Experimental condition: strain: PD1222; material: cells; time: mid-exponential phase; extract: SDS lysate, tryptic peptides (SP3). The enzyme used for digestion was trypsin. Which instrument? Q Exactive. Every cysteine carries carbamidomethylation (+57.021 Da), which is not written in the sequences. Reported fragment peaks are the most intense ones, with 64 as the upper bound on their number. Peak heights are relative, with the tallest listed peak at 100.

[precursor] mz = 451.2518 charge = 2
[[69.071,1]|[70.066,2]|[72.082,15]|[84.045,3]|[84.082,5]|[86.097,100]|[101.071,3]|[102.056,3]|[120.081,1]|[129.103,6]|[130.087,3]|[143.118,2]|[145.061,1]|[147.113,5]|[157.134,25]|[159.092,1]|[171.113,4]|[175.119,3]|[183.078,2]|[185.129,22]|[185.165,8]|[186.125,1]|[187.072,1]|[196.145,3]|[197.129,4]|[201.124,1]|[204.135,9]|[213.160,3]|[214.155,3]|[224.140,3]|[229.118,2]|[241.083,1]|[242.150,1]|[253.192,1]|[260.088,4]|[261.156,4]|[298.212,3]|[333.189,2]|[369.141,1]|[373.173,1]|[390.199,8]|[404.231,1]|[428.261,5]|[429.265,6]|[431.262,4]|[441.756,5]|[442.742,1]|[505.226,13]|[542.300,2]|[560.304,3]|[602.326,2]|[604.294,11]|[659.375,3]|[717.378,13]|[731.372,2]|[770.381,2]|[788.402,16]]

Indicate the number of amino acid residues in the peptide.
Its length is 9 residues.

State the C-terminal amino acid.
K (lysine).

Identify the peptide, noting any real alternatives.
LALVDGEGK [0.99]

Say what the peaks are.
147.113 (y1); 204.135 (y2); 390.199 (y4); 505.226 (y5); 604.294 (y6); 717.378 (y7); 185.129 (b2); 298.212 (b3); 129.103 (y1-H2O); 130.087 (y1-NH3); 186.125 (y2-H2O); 373.173 (y4-NH3); 157.134 (a2); 442.742 (prec-NH3++); 185.165 (int LV-CO); 187.072 (int GE); 213.160 (int LV); 72.082 (imm V); 84.045 (imm E-H2O); 84.082 (imm K-NH3); 86.097 (imm L/I); 102.056 (imm E)

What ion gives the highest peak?
m/z 86.097: imm L/I, the immonium ion of leucine or isoleucine.